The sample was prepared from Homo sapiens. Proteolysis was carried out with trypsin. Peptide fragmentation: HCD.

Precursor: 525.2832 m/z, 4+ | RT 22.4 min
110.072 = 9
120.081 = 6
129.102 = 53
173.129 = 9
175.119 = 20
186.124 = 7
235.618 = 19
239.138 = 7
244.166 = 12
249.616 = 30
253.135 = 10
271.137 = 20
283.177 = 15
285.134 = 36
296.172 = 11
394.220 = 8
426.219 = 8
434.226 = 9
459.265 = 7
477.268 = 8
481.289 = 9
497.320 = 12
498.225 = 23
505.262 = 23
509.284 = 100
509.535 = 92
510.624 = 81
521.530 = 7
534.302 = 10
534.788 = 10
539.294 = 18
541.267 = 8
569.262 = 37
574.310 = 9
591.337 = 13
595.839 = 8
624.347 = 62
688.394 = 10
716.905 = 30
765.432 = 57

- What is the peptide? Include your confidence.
  1. GRM[+15.9949]HAPGKGLSQSALPYRR, firm, 99%

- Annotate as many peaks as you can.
  110.072 [imm. H]; 175.119 [y1+]; 186.124 [internal-GK]; 249.616 [b4++]; 283.177 [internal-PGK]; 285.134 [b5++]; 296.172 [y4++]; 426.219 [b8++]; 434.226 [b4-CH4SO+]; 459.265 [y12+++]; 498.225 [b4+]; 505.262 [b5-CH4SO+]; 509.284 [precursor-CH4SO++++]; 509.535 [precursor-CH4SO++++ isotope]; 510.624 [y14+++]; 534.302 [y15+++]; 539.294 [y9++]; 541.267 [a5+]; 569.262 [b5+]; 574.310 [y4-NH3+]; 591.337 [y4+]; 595.839 [y10++]; 624.347 [y11++]; 688.394 [y12++]; 716.905 [y13++]; 765.432 [y14++]

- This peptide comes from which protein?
  Small ribosomal subunit protein uS15 (RPS13, P62277), residues 2 to 20.